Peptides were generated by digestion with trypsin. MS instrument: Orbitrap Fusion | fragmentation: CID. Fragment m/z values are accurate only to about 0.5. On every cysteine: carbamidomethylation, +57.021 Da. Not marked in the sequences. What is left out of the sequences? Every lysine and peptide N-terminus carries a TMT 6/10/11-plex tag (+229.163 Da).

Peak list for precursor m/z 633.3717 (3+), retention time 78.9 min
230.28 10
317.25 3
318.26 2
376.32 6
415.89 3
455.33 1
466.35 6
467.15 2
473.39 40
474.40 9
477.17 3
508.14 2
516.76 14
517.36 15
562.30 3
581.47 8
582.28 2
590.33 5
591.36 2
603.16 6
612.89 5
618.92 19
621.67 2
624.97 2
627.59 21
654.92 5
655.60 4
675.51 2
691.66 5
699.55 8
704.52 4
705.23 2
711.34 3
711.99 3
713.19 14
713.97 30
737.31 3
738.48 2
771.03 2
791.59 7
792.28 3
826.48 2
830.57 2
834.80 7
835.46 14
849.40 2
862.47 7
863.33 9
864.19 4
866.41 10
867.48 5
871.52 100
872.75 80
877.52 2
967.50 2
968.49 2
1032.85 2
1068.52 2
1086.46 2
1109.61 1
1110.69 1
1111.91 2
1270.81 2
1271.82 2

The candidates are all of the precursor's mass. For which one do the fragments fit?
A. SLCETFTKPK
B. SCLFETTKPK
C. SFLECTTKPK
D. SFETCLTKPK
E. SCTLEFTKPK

Option B.

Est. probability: 99%
Fragment assignments: b1 317.25 | y1 376.32 | y3++ 415.89 | y4++ 466.35 | y2 473.39 | y2 M+1 474.40 | b2 477.17 | y5++ 516.76 | a3 562.30 | y6++ 581.47 | b3 590.33 | b3 M+1 591.36 | precursor-H2O+++ 627.59 | y7++ 654.92 | b8-H2O++ 704.52 | y8++ 711.34 | b8++ 713.19 | b4 737.31 | b4 M+1 738.48 | y9++ 791.59 | b5 866.41 | b5 M+1 867.48 | b6 967.50 | b7 1068.52